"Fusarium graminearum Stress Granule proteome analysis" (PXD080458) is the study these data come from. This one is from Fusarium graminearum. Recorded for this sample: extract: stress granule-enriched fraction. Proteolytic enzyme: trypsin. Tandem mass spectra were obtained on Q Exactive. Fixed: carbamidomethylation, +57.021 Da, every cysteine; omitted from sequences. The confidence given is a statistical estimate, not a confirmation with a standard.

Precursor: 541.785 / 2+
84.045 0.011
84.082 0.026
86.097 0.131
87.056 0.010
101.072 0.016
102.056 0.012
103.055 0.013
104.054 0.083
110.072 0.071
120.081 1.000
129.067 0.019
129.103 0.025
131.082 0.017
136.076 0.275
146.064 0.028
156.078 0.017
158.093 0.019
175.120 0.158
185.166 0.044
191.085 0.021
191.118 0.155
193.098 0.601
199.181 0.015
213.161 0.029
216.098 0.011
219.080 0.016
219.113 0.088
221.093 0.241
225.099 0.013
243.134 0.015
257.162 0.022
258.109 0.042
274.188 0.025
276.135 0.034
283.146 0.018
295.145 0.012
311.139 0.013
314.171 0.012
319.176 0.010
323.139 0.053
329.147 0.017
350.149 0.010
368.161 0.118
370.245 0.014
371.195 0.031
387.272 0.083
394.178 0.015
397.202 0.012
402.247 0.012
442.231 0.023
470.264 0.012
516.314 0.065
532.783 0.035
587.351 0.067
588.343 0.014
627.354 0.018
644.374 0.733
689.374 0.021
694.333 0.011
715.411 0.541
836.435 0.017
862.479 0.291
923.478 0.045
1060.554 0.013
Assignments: {"y1 +R": 175.120, "y2 +V": 274.188, "y3 +L": 387.272, "y4 +E": 516.314, "y5 +A": 587.351, "y6 +G": 644.374, "y7 +A": 715.411, "y8 +F": 862.479, "b2 +GY": 221.093, "b3 +F": 368.161, "y1-NH3": 158.093, "y2-NH3": 257.162, "y3-NH3": 370.245, "b3-H2O": 350.149, "a2": 193.098, "parent-H2O++": 532.783, "int. AG-CO": 101.072, "int. AG": 129.067, "int. LV-CO": 185.166, "int. FA-CO": 191.118, "int. LV": 213.161, "int. FA": 219.113, "int. EL": 243.134, "int. GAE": 258.109, "int. FAG": 276.135, "int. YF-CO": 283.146, "int. YF": 311.139, "int. AEL": 314.171, "int. AGAE": 329.147, "int. GAEL": 371.195, "Imm-E-H2O": 84.045, "Imm-L/I": 86.097, "Imm-E": 102.056, "Imm-F": 120.081, "Imm-Y": 136.076}
Interpretation: GYFAGAELVR (0.99)
Mods: none
Molecular formula: C50H75N13O14
Intensity explained: 88%
Backbone bonds with an ion: 8 of 9
Organism: Gibberella zeae
Neutral mass: 1081.555 Da
Order not shown by the fragments: G1-Y2